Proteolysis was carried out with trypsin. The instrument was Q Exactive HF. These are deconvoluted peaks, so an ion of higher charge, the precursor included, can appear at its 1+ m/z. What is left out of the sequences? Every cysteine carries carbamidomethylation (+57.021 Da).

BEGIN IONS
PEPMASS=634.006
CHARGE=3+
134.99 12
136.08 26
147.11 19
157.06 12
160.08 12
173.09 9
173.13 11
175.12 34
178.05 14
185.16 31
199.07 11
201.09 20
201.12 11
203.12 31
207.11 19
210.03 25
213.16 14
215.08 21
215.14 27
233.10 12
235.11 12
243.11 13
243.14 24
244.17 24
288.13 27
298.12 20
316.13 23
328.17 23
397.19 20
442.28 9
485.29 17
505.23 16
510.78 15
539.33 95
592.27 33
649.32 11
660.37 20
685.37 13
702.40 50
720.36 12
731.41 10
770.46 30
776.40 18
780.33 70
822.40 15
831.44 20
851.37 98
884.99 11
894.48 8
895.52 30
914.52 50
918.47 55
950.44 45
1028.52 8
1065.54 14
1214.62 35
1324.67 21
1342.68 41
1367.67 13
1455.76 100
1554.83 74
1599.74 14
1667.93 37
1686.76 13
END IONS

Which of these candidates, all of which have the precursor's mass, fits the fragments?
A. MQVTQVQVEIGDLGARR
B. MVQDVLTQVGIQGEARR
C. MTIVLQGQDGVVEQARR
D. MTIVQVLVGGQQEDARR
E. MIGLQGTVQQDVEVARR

C, sequence MTIVLQGQDGVVEQARR. In terms of matched b and y ions, the counts are 2 for A, 2 for B, 9 for C, 6 for D and 2 for E.

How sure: high
Peak annotations: 175.12 (y(1)), 215.08 (b(2)-H2O), 233.10 (b(2)), 328.17 (b(3)-H2O), 884.99 (y(16)^2+), 914.52 (y(8)), 1214.62 (y(11)), 1324.67 (y(12)-H2O), 1342.68 (y(12)), 1455.76 (y(13)), 1554.83 (y(14)), 1667.93 (y(15))